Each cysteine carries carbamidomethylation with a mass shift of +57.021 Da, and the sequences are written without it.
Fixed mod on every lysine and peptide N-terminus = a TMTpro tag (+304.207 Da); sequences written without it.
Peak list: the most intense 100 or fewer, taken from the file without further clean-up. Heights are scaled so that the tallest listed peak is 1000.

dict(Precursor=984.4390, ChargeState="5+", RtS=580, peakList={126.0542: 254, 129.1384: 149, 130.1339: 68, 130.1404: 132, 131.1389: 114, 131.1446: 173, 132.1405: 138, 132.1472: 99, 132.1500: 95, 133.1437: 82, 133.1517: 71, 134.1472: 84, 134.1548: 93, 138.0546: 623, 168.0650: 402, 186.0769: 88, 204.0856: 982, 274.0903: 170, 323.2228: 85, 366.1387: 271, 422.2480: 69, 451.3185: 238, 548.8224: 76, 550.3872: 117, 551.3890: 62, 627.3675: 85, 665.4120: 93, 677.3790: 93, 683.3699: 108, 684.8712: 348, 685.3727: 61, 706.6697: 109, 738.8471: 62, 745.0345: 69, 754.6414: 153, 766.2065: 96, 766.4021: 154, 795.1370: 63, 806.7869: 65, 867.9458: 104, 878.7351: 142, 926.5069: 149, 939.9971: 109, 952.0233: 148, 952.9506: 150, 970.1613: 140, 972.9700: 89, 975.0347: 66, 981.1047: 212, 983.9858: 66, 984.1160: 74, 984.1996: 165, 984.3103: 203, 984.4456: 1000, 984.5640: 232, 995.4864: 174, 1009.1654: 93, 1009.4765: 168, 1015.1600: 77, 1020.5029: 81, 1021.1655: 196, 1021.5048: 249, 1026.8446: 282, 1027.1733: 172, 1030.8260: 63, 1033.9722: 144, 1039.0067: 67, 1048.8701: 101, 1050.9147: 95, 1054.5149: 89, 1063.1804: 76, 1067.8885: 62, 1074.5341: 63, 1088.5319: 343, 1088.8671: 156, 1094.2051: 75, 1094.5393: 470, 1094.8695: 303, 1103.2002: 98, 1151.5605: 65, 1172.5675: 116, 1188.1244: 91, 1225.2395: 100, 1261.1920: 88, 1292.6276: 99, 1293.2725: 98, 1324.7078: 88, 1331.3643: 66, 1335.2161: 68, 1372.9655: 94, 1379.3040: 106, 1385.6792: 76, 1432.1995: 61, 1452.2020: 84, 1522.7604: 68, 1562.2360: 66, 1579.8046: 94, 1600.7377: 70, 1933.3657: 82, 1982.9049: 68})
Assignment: DGSIVIHNLDYSDNGTFTCDVK, glycosylated (about 1840 Da of glycan, composition uncertain)
Estimated confidence: 90%
Close rivals: none in contention
Fragment matches: 204.0856 HexNAc oxonium | 138.0546 HexNAc fragment oxonium | 1094.5393 Y1+++ | 168.0650 HexNAc-2H2O oxonium | 684.8712 b10++ | 1094.8695 Y1+++ isotope | 1026.8446 Y0+++ | 366.1387 HexHexNAc oxonium | 451.3185 y1 | 131.1446 tag reporter | 1027.1733 Y0+++ isotope | 274.0903 NeuAc-H2O oxonium | 766.4021 b11++ | 952.9506 b15++ | 129.1384 tag reporter | 926.5069 y5 | 132.1405 tag reporter | 130.1404 tag reporter | 550.3872 y2 | 131.1389 tag reporter | 132.1472 tag reporter | 1292.6276 y20-H2O++ | 132.1500 tag reporter | 134.1548 tag reporter | 665.4120 y3 | 677.3790 b4 | 186.0769 HexNAc-H2O oxonium | 627.3675 b9++ | 134.1472 tag reporter | 133.1437 tag reporter | 133.1517 tag reporter | 130.1339 tag reporter | 551.3890 y2 isotope | 685.3727 b10++ isotope

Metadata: The sample material stems from Homo sapiens. Conditions of this sample: run type: fraction series; material: spinal cord tissue; extract: high-pH reversed-phase peptide fraction; fraction: 60. Digestion protease: trypsin. Peptides were fragmented with HCD and the spectra were recorded on Orbitrap Astral.